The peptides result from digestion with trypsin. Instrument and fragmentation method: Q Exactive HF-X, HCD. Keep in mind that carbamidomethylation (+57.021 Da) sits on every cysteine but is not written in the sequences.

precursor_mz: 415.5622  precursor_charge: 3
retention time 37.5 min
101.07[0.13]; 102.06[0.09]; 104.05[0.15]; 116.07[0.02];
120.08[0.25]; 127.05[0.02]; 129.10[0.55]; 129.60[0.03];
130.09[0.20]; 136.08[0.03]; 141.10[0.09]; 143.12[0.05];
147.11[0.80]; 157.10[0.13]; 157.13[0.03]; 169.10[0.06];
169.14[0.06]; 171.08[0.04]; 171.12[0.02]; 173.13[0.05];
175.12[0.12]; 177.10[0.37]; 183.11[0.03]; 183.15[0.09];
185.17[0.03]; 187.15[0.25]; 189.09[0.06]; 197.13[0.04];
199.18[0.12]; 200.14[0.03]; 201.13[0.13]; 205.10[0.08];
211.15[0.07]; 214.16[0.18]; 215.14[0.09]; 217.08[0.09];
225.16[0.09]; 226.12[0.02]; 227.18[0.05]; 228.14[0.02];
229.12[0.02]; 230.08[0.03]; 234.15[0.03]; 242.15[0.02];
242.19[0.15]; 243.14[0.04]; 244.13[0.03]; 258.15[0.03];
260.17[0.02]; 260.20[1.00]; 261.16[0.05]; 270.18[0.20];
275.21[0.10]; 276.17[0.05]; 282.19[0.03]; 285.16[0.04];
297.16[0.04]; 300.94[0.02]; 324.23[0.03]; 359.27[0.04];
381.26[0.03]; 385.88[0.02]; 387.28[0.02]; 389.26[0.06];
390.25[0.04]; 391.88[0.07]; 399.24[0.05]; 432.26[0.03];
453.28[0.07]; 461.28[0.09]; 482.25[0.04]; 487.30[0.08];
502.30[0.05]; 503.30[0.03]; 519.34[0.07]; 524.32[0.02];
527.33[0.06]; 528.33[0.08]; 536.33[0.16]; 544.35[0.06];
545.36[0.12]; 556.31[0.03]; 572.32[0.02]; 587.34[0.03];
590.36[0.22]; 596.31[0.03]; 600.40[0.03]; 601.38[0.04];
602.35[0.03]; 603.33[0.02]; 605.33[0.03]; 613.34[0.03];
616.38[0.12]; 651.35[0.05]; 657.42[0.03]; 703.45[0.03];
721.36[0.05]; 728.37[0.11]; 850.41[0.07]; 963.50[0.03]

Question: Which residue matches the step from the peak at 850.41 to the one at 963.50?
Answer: The gap equals 113.09 and corresponds to leucine or isoleucine (L/I), which has a residue mass of 113.08.

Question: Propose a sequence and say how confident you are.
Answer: APLIEMEADKK
ID confidence: 99%
Other contenders: none found

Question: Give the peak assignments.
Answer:
- y(1), 147.11
- y(2), 275.21
- y(4), 461.28
- y(6), 721.36
- y(7), 850.41
- y(8), 963.50
- y(8)++, 482.25
- y(10)+++, 391.88
- b(2), 169.10
- b(3), 282.19
- b(5), 524.32
- y(1)-H2O, 129.10
- y(1)-NH3, 130.09
- y(2)-NH3++, 129.60
- y(5)-H2O, 572.32
- a(2), 141.10
- imm. E, 102.06
- imm. M, 104.05